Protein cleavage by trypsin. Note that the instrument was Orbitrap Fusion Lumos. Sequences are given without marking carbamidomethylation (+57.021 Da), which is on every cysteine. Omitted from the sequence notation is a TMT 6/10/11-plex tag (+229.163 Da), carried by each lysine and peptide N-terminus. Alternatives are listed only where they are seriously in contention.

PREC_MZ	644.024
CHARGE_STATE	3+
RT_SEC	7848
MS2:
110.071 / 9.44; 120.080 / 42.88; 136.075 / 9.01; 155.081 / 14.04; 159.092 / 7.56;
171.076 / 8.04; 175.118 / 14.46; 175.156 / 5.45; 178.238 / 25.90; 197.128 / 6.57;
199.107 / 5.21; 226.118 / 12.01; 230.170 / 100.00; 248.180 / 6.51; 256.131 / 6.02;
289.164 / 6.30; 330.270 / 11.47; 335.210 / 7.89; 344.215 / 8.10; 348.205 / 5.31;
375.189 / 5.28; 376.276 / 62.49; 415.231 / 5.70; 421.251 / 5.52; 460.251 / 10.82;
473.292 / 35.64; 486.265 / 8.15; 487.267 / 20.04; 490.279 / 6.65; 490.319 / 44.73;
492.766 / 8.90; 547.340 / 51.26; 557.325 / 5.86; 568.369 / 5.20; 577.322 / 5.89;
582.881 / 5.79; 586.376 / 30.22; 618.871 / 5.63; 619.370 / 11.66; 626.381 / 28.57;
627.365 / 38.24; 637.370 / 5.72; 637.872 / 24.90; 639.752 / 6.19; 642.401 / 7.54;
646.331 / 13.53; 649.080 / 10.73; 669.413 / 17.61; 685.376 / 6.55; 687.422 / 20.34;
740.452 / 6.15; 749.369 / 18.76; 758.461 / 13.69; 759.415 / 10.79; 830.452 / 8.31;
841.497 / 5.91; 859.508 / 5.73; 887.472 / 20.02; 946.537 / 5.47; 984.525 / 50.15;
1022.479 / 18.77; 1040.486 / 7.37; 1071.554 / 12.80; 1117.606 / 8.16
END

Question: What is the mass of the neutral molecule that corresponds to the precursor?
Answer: 1929.050 Da, the result of (m/z minus 1.00728) times 3.

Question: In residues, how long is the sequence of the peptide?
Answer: Length: 17 residues.

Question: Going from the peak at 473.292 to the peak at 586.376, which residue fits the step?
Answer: The interval measures 113.084 and matches leucine or isoleucine (L/I), residue mass 113.084.

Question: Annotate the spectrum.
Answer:
159.092	immonium W
175.118	y1
226.118	internal-PGA
230.170	whole tag
460.251	y4
473.292	b3
492.766	y9(2+)
568.369	b4-18
586.376	b4
646.331	y5
669.413	b5-18
687.422	b5
740.452	b6-18
758.461	b6
759.415	y6
830.452	y7
841.497	b7-18
859.508	b7
887.472	y8
946.537	b8
984.525	y9
1071.554	y10

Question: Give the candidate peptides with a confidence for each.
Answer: AATITATSPGALWGLDR - 99%

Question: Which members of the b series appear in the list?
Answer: b3, b4, b5, b6, b7 and b8.

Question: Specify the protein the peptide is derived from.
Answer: Cyclic nucleotide-binding domain-containing protein (PRKAR2B, A0ABI7XAI9), residues 433 to 449.

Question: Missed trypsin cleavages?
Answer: Missed cleavages: none.